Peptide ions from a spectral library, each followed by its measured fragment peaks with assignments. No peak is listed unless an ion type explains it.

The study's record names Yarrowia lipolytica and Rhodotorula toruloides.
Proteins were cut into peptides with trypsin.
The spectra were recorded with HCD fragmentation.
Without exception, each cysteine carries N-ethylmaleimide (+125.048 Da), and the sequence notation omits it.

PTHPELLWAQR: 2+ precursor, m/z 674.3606
1. 110.071  26 (immonium H)
2. 175.118  4 (y1+)
3. 199.107  1 (b2+)
4. 235.120  2 (int. HP)
5. 239.113  4 (int. TH)
6. 318.156  11 (b3-H2O+)
7. 336.167  11 (b3+)
8. 340.188  2 (int. PEL)
9. 506.781  5 (y8++)
10. 560.297  4 (y4+)
11. 566.307  13 (y9-H2O++)
12. 575.312  25 (y9++)
13. 625.837  4 (y10++)
14. 786.466  5 (y6+)
15. 788.430  2 (b7+)
16. 915.505  6 (y7+)
17. 995.537  2 (y8-NH3+)
18. 1012.556  100 (y8+)
19. 1149.612  4 (y9+)
Match probability: 99%

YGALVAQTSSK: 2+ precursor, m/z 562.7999
1. 129.101  35 (y1-H2O+)
2. 130.085  32 (y1-NH3+)
3. 136.075  100 (immonium Y)
4. 147.111  62 (y1+)
5. 221.091  68 (b2+)
6. 292.129  69 (b3+)
7. 341.220  13 (int. GALV)
8. 377.216  17 (a4+)
9. 405.213  13 (b4+)
10. 422.220  13 (y4+)
11. 550.282  12 (y5+)
12. 554.293  95 (prec-NH3++)
13. 621.320  89 (y6+)
14. 720.386  82 (y7+)
15. 833.470  42 (y8+)
16. 904.506  18 (y9+)
17. 961.518  41 (y10+)
Match probability: 99%

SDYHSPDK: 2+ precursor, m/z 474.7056
1. 110.070  66 (immonium H)
2. 129.101  36 (y1-H2O+)
3. 130.085  26 (y1-NH3+)
4. 136.074  70 (immonium Y)
5. 147.111  51 (y1+)
6. 175.070  21 (a2+)
7. 203.065  21 (b2+)
8. 225.097  12 (int. HS)
9. 262.138  10 (y2+)
10. 273.133  6 (int. YH-CO)
11. 292.144  19 (y5++)
12. 301.129  19 (int. YH)
13. 341.177  9 (y3-H2O+)
14. 348.119  7 (b3-H2O+)
15. 359.192  40 (y3+)
16. 364.671  18 (y6-H2O++)
17. 373.676  100 (y6++)
18. 388.159  14 (int. YHS)
19. 428.210  23 (y4-H2O+)
20. 431.187  31 (y7++)
21. 446.223  88 (y4+)
22. 465.700  48 (prec-H2O++)
23. 503.188  26 (b4+)
24. 565.271  22 (y5-H2O+)
25. 572.213  9 (b5-H2O+)
26. 583.284  44 (y5+)
27. 590.220  34 (b5+)
28. 746.347  33 (y6+)
29. 784.287  11 (b7-H2O+)
30. 802.300  32 (b7+)
Match probability: 99%